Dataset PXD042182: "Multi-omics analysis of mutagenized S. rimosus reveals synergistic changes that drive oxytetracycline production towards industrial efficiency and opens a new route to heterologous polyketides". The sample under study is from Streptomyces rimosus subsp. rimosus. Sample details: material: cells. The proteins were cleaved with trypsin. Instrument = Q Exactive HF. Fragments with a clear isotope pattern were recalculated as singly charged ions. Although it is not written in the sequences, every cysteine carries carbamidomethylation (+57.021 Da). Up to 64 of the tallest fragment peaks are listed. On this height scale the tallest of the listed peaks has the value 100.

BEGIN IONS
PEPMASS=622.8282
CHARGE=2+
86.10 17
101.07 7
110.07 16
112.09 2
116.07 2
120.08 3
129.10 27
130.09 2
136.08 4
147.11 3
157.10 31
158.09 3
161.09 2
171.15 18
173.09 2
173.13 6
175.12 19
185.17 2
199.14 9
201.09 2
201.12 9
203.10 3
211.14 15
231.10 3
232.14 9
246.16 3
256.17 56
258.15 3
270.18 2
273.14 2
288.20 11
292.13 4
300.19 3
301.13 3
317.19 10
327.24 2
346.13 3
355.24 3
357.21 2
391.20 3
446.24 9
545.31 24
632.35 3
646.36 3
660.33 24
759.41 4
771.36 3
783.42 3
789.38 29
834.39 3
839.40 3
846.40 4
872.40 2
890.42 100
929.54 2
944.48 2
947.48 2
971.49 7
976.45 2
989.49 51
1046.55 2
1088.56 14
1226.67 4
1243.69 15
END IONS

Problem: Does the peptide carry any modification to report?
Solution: Negative.

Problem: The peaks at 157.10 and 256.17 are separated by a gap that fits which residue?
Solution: Taking the difference yields 99.07, in agreement with valine (V), residue mass 99.07.

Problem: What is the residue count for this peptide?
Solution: Number of residues: 12.

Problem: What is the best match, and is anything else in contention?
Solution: GVVVTEDVEAAR (99%)

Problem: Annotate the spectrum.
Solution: 112.09: imm(R-NH3), 129.10: a2, 157.10: b2, 158.09: y1-NH3, 171.15: int. VV-CO, 173.09: int. EA-CO, 173.13: int. VT-CO, 175.12: y1, 199.14: int. VV, 201.09: int. EA, 201.12: int. VT, 203.10: int. TE-CO, 231.10: int. TE, 246.16: y2, 256.17: b3, 300.19: int. VVT, 317.19: y3, 327.24: a4, 346.13: int. TED, 355.24: b4, 446.24: y4, 545.31: y5, 660.33: y6, 771.36: y7-H2O, 789.38: y7, 890.42: y8, 971.49: y9-H2O, 989.49: y9, 1088.56: y10

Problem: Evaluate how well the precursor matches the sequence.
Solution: We calculate m/z 622.8277, so the error is +0.8 ppm.

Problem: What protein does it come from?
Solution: Phosphoribosylamine--glycine ligase (purD, A0ABY3Z2V5), residues 152 to 163.